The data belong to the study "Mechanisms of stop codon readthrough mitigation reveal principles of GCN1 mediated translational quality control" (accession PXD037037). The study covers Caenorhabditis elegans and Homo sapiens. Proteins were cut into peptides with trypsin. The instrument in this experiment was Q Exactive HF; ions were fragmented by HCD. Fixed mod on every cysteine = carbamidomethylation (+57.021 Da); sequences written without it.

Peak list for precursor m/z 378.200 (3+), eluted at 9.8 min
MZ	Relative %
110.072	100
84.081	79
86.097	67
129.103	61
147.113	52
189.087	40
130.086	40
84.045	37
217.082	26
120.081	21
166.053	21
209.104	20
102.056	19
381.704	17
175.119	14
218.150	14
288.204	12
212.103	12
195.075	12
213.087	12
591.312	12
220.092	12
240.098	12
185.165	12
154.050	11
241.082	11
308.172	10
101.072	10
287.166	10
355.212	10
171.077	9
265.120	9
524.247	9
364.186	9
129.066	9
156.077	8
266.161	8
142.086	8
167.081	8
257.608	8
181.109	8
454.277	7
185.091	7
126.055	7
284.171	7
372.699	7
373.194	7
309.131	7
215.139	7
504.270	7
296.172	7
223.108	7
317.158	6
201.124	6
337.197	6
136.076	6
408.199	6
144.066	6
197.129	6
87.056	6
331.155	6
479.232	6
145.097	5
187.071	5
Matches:
  QEIGNHVAHK (prob. 99%)
Molecular formula: C48H77N17O15 | Calculated mass: 1131.5785 Da | Share of listed intensity explained: 59% | Source protein: Serine palmitoyltransferase 3 (sptl-3, Q9XVI6) | Species: Caenorhabditis elegans | Neutral mass: 1131.578 Da | Order not fixed by the main ion series: Q1-I3, G4-N5
Ions assigned: y1 147.113, y2 284.171, y3 355.212, y4 454.277, y5²⁺ 296.172, y7²⁺ 381.704, y1-H2O 129.103, y1-NH3 130.086, y2-H2O 266.161, y3-H2O 337.197, y7-NH3²⁺ 373.194, b2-H2O 240.098, b2-NH3 241.082, b5-H2O 524.247, b6-H2O²⁺ 331.155, a1 101.072, internal HVA 308.172, internal GNH 309.131, internal GNHV 408.199, imm E-H2O 84.045, imm K-NH3 84.081, imm L/I 86.097, imm N 87.056, imm E 102.056, imm H 110.072